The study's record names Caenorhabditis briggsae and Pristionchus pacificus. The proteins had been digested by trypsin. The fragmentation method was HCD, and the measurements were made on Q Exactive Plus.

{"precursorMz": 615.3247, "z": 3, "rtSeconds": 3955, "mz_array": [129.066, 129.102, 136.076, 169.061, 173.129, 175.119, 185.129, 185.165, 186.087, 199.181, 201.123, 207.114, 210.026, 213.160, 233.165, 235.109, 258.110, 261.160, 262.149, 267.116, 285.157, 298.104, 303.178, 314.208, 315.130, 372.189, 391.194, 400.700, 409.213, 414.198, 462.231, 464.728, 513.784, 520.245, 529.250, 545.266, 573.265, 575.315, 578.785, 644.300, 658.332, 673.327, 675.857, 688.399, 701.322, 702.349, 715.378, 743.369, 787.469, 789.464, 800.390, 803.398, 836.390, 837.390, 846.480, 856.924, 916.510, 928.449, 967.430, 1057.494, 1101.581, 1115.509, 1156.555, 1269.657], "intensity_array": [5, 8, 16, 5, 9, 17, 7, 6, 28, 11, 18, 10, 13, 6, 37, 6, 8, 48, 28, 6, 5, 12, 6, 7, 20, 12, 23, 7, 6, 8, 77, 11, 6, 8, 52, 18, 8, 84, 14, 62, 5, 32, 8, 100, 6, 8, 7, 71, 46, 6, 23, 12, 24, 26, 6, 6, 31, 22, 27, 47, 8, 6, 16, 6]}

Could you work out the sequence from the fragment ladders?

Precursor record: m/z 615.3247 | charge 3+ | neutral mass 1842.952 Da.

y fragments, read from the C-terminus, starting with one water and one proton (19.018):
y1 175.119: +156.101 = R
y2 262.149: +87.030 = S
y3 391.194: +129.045 = E
y4 462.231: +71.037 = A
y5 575.315: +113.084 = L/I
y6 688.399: +113.084 = L/I
y7 787.469: +99.070 = V
y8 916.510: +129.041 = E
Gap between the last y ion and the whole peptide (MH+): 927.45 = a gap, left open

For the b series, read from the N-terminus and start from a proton (1.007):
b 573.265: +572.258 = a gap, left open
b 644.300: +71.035 = A
b 743.369: +99.069 = V
b 800.390: +57.021 = G
b 928.449: +128.059 = Q
b 1057.494: +129.045 = E
b 1156.555: +99.061 = V

Result: [572.258]AVGQEVLLAESR, incomplete where a mass is shown. Leu and Ile weigh the same, so both are written L.

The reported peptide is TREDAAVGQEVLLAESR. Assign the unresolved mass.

572.258 Da is TREDA, whose residues add up to 572.255.
Total: 1842.944 Da calculated, 1842.952 Da from the precursor.

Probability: 0.99
Fragment assignments: [(175.119, "y1"), (185.129, "int. LA"), (185.165, "int. VL-CO"), (186.087, "int. GQ"), (213.160, "int. VL"), (258.110, "int. QE"), (262.149, "y2"), (285.157, "int. VGQ"), (315.130, "int. GQE"), (372.189, "b7²⁺"), (391.194, "y3"), (400.700, "b8²⁺"), (414.198, "int. VGQE"), (462.231, "y4"), (464.728, "b9²⁺"), (513.784, "y9-H2O²⁺"), (520.245, "b10-H2O²⁺"), (529.250, "b10²⁺"), (545.266, "a5"), (573.265, "b5"), (575.315, "y5"), (578.785, "b11²⁺"), (644.300, "b6"), (688.399, "y6"), (715.378, "a7"), (743.369, "b7"), (787.469, "y7"), (800.390, "b8"), (916.510, "y8"), (928.449, "b9"), (1057.494, "b10"), (1156.555, "b11")]